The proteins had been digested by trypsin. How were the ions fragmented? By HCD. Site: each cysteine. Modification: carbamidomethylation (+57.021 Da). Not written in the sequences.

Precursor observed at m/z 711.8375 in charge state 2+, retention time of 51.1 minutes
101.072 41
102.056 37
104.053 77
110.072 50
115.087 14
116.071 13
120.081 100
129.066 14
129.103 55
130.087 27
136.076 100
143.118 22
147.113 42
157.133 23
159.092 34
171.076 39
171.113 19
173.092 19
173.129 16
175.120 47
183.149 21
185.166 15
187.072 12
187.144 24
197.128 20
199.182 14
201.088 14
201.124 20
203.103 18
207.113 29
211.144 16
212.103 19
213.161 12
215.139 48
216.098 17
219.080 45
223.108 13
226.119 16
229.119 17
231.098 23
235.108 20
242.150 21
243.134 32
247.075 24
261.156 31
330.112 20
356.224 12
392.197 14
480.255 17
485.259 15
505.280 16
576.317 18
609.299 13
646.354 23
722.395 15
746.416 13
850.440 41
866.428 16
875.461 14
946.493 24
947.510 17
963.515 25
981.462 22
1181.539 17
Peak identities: 147.113 = y1, 261.156 = y2, 392.197 = y3, 505.280 = y4, 576.317 = y5, 746.416 = y7, 875.461 = y8, 946.493 = y9, 247.075 = b2, 129.103 = y1-H2O, 130.087 = y1-NH3, 330.112 = b3-H2O, 219.080 = a2, 242.150 = internal-GLA, 102.056 = immonium E, 104.053 = immonium M
Candidate: DMTEAEGLALMNK
Posterior probability: 99%
Modifications: none | Monoisotopic mass: 1421.6531 Da | Error: +5.2 ppm | Intensity explained: 28% | Backbone bonds with an ion: 9 of 12 | Precursor neutral mass: 1421.660 Da | Order not fixed by the main ion series: D1-M2, T3-E4, G7-L8